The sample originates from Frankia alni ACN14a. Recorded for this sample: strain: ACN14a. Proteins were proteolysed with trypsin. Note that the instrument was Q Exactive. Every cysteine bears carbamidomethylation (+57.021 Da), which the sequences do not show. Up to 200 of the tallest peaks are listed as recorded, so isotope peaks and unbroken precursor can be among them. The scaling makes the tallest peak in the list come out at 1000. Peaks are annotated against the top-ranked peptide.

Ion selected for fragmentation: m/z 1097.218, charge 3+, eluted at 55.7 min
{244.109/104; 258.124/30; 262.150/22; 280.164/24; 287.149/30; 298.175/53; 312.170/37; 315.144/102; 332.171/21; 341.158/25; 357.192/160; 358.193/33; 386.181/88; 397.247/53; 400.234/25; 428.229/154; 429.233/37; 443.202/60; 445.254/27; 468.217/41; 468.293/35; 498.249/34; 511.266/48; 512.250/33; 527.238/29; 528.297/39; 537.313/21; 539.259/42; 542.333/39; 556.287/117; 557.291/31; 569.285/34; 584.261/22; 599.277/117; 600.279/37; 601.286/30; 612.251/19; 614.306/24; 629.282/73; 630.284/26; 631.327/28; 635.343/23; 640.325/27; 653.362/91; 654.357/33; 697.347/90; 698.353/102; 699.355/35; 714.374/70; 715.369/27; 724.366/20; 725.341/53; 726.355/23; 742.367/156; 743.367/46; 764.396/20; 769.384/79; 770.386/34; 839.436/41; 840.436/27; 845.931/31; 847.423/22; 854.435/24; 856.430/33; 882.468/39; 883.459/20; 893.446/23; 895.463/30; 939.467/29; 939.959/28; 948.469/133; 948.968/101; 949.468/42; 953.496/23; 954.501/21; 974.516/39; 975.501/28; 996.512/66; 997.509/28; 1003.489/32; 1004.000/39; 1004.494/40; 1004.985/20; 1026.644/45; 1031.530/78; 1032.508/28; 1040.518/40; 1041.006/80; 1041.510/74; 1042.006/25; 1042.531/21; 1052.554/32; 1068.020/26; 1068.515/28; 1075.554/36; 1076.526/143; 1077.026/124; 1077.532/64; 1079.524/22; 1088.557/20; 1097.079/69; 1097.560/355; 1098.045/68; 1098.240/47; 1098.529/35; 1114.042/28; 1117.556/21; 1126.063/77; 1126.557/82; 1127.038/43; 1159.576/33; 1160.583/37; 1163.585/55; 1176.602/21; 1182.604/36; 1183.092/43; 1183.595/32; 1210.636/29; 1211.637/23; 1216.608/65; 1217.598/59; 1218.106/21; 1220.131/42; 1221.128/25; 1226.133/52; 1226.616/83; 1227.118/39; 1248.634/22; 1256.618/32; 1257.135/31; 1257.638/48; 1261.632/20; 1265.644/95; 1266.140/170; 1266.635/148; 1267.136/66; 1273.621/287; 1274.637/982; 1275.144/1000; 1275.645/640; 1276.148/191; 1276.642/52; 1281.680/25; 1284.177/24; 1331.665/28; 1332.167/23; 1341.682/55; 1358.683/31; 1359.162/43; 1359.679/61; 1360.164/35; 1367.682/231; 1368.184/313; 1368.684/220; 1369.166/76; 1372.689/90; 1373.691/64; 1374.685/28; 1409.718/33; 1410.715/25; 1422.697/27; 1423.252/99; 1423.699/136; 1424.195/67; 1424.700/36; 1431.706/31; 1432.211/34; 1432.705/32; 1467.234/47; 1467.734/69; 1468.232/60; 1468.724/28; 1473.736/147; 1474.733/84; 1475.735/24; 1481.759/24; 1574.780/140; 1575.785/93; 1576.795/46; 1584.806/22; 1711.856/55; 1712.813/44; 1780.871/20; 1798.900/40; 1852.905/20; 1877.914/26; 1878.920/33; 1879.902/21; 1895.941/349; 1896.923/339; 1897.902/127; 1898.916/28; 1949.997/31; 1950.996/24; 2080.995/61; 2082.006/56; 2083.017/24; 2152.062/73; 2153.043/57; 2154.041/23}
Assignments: 262.150 -> y2+ +SR | 512.250 -> y4+ +SY | 599.277 -> y5+ +S | 698.353 -> y6+ +V | 769.384 -> y7+ +A | 882.468 -> y8+ +L | 996.512 -> y9+ +N | 1159.576 -> y10+ +Y | 1216.608 -> y11+ +G | 1273.621 -> y12+ +G | 1372.689 -> y13+ +V | 1473.736 -> y14+ +T | 1574.780 -> y15+ +T | 1711.856 -> y16+ +H | 856.430 -> y16++ | 1798.900 -> y17+ +S | 1895.941 -> y18+ +P | 948.469 -> y18++ | 2080.995 -> y20+ +GQ | 1041.006 -> y20++ | 2152.062 -> y21+ +A | 1076.526 -> y21++ | 1126.063 -> y22++ +V | 1182.604 -> y23++ +L | 1226.133 -> y24++ +S | 1274.637 -> y25++ +P | 1367.682 -> y26++ +W | 1431.706 -> y27++ +Q | 1467.234 -> y28++ +A | 1040.518 -> y29+++ +W | 357.192 -> b3+ +IGW | 428.229 -> b4+ +A | 556.287 -> b5+ +Q | 742.367 -> b6+ +W | 341.158 -> y6-NH3++ | 847.423 -> y16-H2O++ | 1780.871 -> y17-H2O+ | 1877.914 -> y18-H2O+ | 939.467 -> y18-H2O++ | 1003.489 -> y19-H2O++ | 1032.508 -> y20-NH3++ | 1068.020 -> y21-NH3++ | 1117.556 -> y22-NH3++ | 1265.644 -> y25-H2O++ | 1266.140 -> y25-NH3++ | 1358.683 -> y26-H2O++ | 1359.162 -> y26-NH3++ | 1422.697 -> y27-H2O++ | 539.259 -> b5-NH3+ | 724.366 -> b6-H2O+ | 725.341 -> b6-NH3+ | 400.234 -> a4+ | 528.297 -> a5+ | 714.374 -> a6+ | 244.109 -> int(GW) | 258.124 -> int(WA) | 280.164 -> int(PSL-H2O) | 287.149 -> int(QW-CO) | 298.175 -> int(PSL) | 315.144 -> int(QW) | 386.181 -> int(WAQ) | 397.247 -> int(PSLV) | 443.202 -> int(GWAQ) | 358.193 -> b3+ 13C | 429.233 -> b4+ 13C | 557.291 -> b5+ 13C | 600.279 -> y5+ 13C | 699.355 -> y6+ 13C | 743.367 -> b6+ 13C | 770.386 -> y7+ 13C | 948.968 -> y18++ 13C | 949.468 -> y18++ 13C2 | 997.509 -> y9+ 13C | 1004.000 -> y19-H2O++ 13C | 1004.494 -> y19-H2O++ 13C2 | 1041.510 -> y20++ 13C | 1042.006 -> y20++ 13C2 | 1068.515 -> y21-NH3++ 13C | 1077.026 -> y21++ 13C | 1077.532 -> y21++ 13C2 | 1126.557 -> y22++ 13C | 1160.583 -> y10+ 13C | 1266.635 -> y25-NH3++ 13C | 1267.136 -> y25-NH3++ 13C2 | 1275.144 -> y25++ 13C | 1275.645 -> y25++ 13C2 | 1276.148 -> y25++ 13C3 | 1368.184 -> y26++ 13C | 1368.684 -> y26++ 13C2 | 1373.691 -> y13+ 13C | 1374.685 -> y13+ 13C2 | 1432.211 -> y27++ 13C | 1432.705 -> y27++ 13C2 | 1467.734 -> y28++ 13C | 1468.232 -> y28++ 13C2 | 1468.724 -> y28++ 13C3 | 1474.733 -> y14+ 13C | 1475.735 -> y14+ 13C2 | 1575.785 -> y15+ 13C | 1576.795 -> y15+ 13C2 | 1878.920 -> y18-H2O+ 13C | 2082.006 -> y20+ 13C | 2083.017 -> y20+ 13C2
Sequences that fit:
1) IGWAQWPSLVAGQPSHTTVGGYNLAVSSYSR	99%
PTMs: none
Backbone bonds with an ion: 26 of 30
Source protein: Sugar ABC transporter (Sugar-binding lipoprotein) (Maltodextrin-binding protein) (FRAAL3765, Q0RJA4)
Organism: Frankia alni
Neutral mass: 3288.632 Da